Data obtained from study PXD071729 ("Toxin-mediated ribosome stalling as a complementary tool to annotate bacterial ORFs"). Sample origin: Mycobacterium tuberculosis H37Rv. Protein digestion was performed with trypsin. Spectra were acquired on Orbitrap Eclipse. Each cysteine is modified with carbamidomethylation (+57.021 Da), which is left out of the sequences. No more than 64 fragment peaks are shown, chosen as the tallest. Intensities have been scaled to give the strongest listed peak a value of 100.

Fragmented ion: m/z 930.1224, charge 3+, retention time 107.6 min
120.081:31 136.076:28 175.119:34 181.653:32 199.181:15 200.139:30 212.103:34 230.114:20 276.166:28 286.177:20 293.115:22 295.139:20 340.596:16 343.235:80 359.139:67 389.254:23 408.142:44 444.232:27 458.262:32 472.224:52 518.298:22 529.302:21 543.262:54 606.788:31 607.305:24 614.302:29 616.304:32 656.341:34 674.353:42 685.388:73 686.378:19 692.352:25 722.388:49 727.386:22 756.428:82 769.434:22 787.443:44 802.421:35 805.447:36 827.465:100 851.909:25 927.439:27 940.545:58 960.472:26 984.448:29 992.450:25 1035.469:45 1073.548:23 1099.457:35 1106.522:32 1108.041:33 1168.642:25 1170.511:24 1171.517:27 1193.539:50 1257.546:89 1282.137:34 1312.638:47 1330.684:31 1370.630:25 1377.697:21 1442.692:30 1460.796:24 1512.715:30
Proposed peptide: FTQTTLIPNM[Oxidation]IAALSADM[Oxidation]DGFELTR - 99%
Calculated monoisotopic mass: 2787.3459 Da; Mass error: -0.2 ppm; Intensity explained: 42%; Protein: Uncharacterized HTH-type transcriptional regulator Rv0472c (Rv0472c, P9WMD9); Location: 79-103; Stretches of unproven order: F1-L6, P8-I11, M18-D19, G20-F21
Marked peaks:
F immonium: 120.081
y1: 175.119
y2: 276.166
internal-PNM[Oxidation]: 359.139
y3: 389.254
internal-IPNM[Oxidation]: 472.224
y4: 518.298
internal-PNM[Oxidation]IA: 543.262
internal-PNM[Oxidation]IAA: 614.302
b6-H2O: 674.353
b6: 692.352
y6: 722.388
b7-H2O: 787.443
b7: 805.447
y8: 984.448
y18++: 992.450
y9: 1099.457
y10: 1170.511
y10 M+1: 1171.517
y11-CH4SO: 1193.539
y11: 1257.546
y24-NH3++: 1312.638
b12-NH3: 1330.684
y12: 1370.630
y14: 1512.715
Probably co-isolated: NLPAGHGLNAQTGVYEDLLAAGVADPVK (3+, m/z 930.82): y3 343.235, y4 458.262, y5 529.302, y7 685.388, y8 756.428, y9 827.465, y10 940.545, b11 1073.548